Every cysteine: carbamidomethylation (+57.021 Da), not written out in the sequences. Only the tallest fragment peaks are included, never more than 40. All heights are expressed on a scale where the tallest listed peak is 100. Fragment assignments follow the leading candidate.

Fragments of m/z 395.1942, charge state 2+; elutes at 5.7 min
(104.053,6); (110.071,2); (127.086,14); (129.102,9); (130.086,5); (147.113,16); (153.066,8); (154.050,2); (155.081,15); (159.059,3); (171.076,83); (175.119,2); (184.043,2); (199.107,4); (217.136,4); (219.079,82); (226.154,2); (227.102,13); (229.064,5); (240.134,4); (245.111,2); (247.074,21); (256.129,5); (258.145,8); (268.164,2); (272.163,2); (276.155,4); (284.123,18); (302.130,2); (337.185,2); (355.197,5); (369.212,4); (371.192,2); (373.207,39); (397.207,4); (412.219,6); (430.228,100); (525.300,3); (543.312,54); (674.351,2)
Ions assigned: Imm-M (104.05) | int GP-CO (127.09) | y1-H2O (129.10) | y1-NH3 (130.09) | y1 (147.11) | int GP (155.08) | int PE-CO (199.11) | a2 (219.08) | int PE (227.10) | b2-H2O (229.06) | b2 (247.07) | y2-H2O (258.15) | int IGP (268.16) | y5^2 (272.16) | y2 (276.16) | int GPE (284.12) | y3-H2O (355.20) | y3 (373.21) | int IGPE (397.21) | y4-H2O (412.22) | y4 (430.23) | y5-H2O (525.30) | y5 (543.31) | y6 (674.35)
Top hit: DMIGPEK (prob. 99%)
Molecular formula: C33H56N8O12S
Theoretical neutral mass: 788.3738 Da
Mass error: +0.0 ppm
Bond coverage: 6 of 6
Measured neutral mass: 788.374 Da
Order not shown by the fragments: none

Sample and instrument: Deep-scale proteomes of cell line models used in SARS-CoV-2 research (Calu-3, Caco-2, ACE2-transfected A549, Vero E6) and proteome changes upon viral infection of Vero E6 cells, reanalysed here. Proteolytic enzyme: trypsin. MS used: Orbitrap Fusion Lumos.